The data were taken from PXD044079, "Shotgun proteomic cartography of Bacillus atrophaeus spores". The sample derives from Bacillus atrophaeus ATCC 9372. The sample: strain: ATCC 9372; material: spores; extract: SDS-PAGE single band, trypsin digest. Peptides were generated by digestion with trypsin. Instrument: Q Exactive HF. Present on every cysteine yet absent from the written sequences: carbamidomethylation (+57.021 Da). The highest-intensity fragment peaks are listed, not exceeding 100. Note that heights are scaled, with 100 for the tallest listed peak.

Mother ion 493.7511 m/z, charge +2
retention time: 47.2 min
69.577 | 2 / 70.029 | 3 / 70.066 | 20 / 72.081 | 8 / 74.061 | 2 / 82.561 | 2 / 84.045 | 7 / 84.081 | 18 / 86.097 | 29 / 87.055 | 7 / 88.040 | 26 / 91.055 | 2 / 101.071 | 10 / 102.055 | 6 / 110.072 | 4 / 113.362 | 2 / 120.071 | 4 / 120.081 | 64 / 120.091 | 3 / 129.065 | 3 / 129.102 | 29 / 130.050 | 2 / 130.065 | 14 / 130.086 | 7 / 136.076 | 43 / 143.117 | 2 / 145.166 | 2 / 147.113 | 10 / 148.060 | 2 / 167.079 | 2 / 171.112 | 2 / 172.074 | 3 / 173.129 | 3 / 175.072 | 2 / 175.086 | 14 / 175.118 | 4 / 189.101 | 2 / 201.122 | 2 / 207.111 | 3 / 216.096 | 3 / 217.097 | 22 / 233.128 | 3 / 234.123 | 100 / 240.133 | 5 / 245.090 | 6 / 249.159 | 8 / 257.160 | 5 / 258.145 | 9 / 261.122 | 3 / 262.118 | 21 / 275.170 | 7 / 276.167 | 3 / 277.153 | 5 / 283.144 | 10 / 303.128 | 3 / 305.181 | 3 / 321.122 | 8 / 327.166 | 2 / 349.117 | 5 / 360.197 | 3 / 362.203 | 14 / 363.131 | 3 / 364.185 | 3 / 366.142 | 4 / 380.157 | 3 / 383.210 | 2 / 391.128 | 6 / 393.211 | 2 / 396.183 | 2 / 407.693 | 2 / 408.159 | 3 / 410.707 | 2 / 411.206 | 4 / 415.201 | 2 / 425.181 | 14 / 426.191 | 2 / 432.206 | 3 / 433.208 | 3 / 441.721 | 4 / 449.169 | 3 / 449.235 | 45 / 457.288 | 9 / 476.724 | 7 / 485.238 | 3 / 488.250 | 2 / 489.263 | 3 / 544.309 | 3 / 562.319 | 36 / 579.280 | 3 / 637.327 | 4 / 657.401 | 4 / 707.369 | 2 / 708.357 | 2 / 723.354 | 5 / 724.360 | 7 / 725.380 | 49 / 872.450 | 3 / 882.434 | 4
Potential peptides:
  NFYISSQK | 0.99
Modified residues: none
Chemical formula: C45H67N11O14
Calculated monoisotopic mass: 985.4869 Da
Explained intensity: 66%
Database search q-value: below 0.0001
Precursor neutral mass: 985.488 Da
Order taken from the database: none
Fragment ions:
- 84.045: immonium Q-NH3
- 84.081: immonium K-NH3
- 86.097: immonium L/I
- 87.055: a1+
- 101.071: immonium Q
- 120.081: immonium F
- 129.102: y1-H2O+
- 130.086: y1-NH3+
- 136.076: immonium Y
- 147.113: y1+
- 173.129: int. IS-CO
- 175.072: int. SS
- 201.122: int. IS
- 216.096: int. SQ
- 234.123: a2+
- 245.090: b2-NH3+
- 249.159: int. YI-CO
- 257.160: y2-H2O+
- 258.145: y2-NH3+
- 262.118: b2+
- 275.170: y2+
- 277.153: int. YI
- 303.128: int. SSQ
- 362.203: y3+
- 364.185: int. YIS
- 408.159: b3-NH3+
- 425.181: b3+
- 432.206: y4-NH3+
- 449.235: y4+
- 485.238: precursor-NH3++
- 544.309: y5-H2O+
- 562.319: y5+
- 707.369: y6-H2O+
- 708.357: y6-NH3+
- 725.380: y6+
- 872.450: y7+